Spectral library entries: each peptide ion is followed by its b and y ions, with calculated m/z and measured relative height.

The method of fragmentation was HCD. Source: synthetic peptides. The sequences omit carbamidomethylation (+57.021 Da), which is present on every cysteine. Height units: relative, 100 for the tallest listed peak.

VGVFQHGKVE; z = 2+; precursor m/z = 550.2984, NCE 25
#1 148.060:19 [y1]
#2 157.097:9 [b2]
#3 247.129:30 [y2]
#4 256.166:18 [b3]
#5 403.234:6 [b4]
#6 422.719:25 [y7++]
#7 427.238:29 [b8++]
#8 432.245:22 [y4]
#9 472.253:28 [y8++]
#10 476.772:100 [b9++]
#11 500.764:45 [y9++]
#12 531.293:8 [b5]
#13 569.304:29 [y5]
#14 668.352:17 [b6]
#15 697.363:22 [y6]
#16 844.431:39 [y7]
#17 853.468:38 [b8]
#18 943.500:6 [y8]
#19 952.536:7 [b9]
#20 1000.521:13 [y9]

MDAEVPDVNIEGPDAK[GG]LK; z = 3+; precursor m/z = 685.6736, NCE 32
#1 147.113:11 [y1]
#2 247.075:42 [b2]
#3 260.197:11 [y2]
#4 318.112:27 [b3]
#5 393.229:17 [y6++]
#6 421.740:6 [y7++]
#7 447.154:35 [b4]
#8 502.335:15 [y3]
#9 542.803:3 [y9++]
#10 546.223:28 [b5]
#11 573.372:26 [y4]
#12 688.399:11 [y5]
#13 755.399:37 [y13++]
#14 758.303:10 [b7]
#15 785.452:43 [y6]
#16 804.933:6 [y14++]
#17 842.473:100 [y7]
#18 857.371:10 [b8]
#19 971.516:77 [y8]
#20 1084.600:24 [y9]
#21 1198.643:22 [y10]
#22 1297.711:5 [y11]
#23 1412.738:5 [y12]
#24 1509.791:12 [y13]

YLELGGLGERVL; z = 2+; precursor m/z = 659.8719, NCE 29
#1 132.102:13 [y1]
#2 231.170:3 [y2]
#3 277.155:53 [b2]
#4 387.271:6 [y3]
#5 406.197:47 [b3]
#6 457.277:5 [y9++]
#7 516.314:5 [y4]
#8 519.281:10 [b4]
#9 521.798:5 [y10++]
#10 573.336:32 [y5]
#11 576.303:3 [b5]
#12 594.325:8 [b11++]
#13 686.420:9 [y6]
#14 743.441:27 [y7]
#15 746.408:3 [b7]
#16 800.462:100 [y8]
#17 803.430:4 [b8]
#18 913.547:52 [y9]
#19 1042.589:65 [y10]
#20 1088.573:4 [b10]
#21 1155.673:6 [y11]

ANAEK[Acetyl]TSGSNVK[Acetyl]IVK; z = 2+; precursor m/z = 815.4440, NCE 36
#1 147.113:29 [y1]
#2 186.087:100 [b2]
#3 246.181:33 [y2]
#4 257.124:59 [b3]
#5 359.265:24 [y3]
#6 386.167:17 [b4]
#7 529.371:62 [y4]
#8 556.273:7 [b5]
#9 628.439:15 [y5]
#10 657.320:2 [b6]
#11 742.482:13 [y6]
#12 829.514:11 [y7]
#13 886.536:44 [y8]
#14 973.568:82 [y9]
#15 1074.615:95 [y10]
#16 1244.721:24 [y11]
#17 1373.763:6 [y12]
#18 1444.801:2 [y13]

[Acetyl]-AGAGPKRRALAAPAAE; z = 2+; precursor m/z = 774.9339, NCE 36
#1 148.060:24 [y1]
#2 171.076:44 [b2]
#3 219.098:31 [y2]
#4 242.114:40 [b3]
#5 290.135:16 [y3]
#6 299.135:15 [b4]
#7 387.187:100 [y4]
#8 418.746:8 [b8++]
#9 454.265:7 [b9++]
#10 458.225:17 [y5]
#11 510.807:13 [b10++]
#12 546.325:32 [b11++]
#13 581.844:44 [b12++]
#14 625.870:7 [y12++]
#15 630.370:14 [b13++]
#16 654.381:9 [y13++]
#17 665.889:28 [b14++]
#18 680.384:15 [b7]
#19 689.899:11 [y14++]
#20 701.407:33 [b15++]
#21 869.484:11 [y9]

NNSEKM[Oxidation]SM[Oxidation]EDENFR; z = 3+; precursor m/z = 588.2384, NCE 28
#1 175.119:10 [y1]
#2 322.187:11 [y2]
#3 404.169:2 [b7++]
#4 436.230:28 [y3]
#5 477.686:3 [b8++]
#6 478.693:14 [y7++]
#7 522.209:16 [y8++]
#8 565.273:49 [y4]
#9 573.263:4 [b5]
#10 595.726:15 [y9++]
#11 659.774:5 [y10++]
#12 680.300:86 [y5]
#13 720.298:7 [b6]
#14 724.295:5 [y11++]
#15 767.811:6 [y12++]
#16 807.330:8 [b7]
#17 809.342:100 [y6]
#18 824.833:37 [y13++]
#19 956.378:15 [y7]
#20 1043.410:31 [y8]
#21 1190.445:10 [y9]

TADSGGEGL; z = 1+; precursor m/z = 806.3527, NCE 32
#1 173.092:91 [b2]
#2 189.123:66 [y2]
#3 288.119:100 [b3]
#4 375.151:55 [b4]
#5 489.194:100 [b6]
#6 519.241:58 [y6]
#7 618.237:72 [b7]
#8 675.258:55 [b8]